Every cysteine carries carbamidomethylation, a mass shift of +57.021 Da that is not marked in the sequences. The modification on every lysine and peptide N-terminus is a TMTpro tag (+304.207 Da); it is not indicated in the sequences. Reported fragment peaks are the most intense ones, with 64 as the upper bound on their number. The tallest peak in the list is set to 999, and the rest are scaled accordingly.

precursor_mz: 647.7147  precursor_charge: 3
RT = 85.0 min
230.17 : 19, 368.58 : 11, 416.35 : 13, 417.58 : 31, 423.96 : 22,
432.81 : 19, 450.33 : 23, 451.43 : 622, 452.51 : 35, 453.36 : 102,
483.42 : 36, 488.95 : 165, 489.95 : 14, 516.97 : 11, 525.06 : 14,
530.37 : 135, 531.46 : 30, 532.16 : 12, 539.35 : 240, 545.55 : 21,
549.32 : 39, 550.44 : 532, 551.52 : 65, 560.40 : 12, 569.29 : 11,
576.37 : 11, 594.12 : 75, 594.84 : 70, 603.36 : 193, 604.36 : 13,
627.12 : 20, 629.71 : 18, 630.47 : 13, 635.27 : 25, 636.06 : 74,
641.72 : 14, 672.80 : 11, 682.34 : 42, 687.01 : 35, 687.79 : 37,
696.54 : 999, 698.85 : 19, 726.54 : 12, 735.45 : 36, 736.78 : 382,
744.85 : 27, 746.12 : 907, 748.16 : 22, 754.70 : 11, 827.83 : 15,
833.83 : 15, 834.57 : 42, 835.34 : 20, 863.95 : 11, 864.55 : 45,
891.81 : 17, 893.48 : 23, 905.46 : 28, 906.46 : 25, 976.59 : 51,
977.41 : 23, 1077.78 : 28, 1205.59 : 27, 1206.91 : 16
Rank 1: TESIVAATQWVK (prob. 0.99)
Error: -0.3 ppm
Explained intensity: 76%
Backbone bonds with an ion: 8 of 11
Precursor neutral mass: 1940.122 Da
Fragment annotation: 696.54 b(10)++; 746.12 b(11)++; 451.43 y(1); 550.44 y(2); 539.35 b(8)++; 603.36 b(9)++; 488.95 b(7)++; 530.37 b(8)-H2O++; 453.36 b(6)++; 551.52 y(2) isotope; 976.59 b(7); 864.55 y(4); 834.57 b(5); 735.45 b(4); 483.42 y(5)++; 452.51 y(1) isotope; 905.46 b(6); 1077.78 b(8); 1205.59 b(9); 977.41 b(7) isotope; 545.55 y(7)-H2O++

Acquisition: Species sampled: Mus musculus. Recorded for this sample: material: liver; mixed channels: liver from 8 mouse strains (129S1/SvImJ, A/J, C57BL/6J, CAST/EiJ, NOD/ShiLtJ, NZO/HlLtJ, PWK/PhJ, WSB/EiJ). Proteins were subjected to digestion with trypsin. Instrument = Orbitrap Eclipse; fragmentation = CID. Low-resolution MS/MS; allow 0.5 m/z on fragment masses.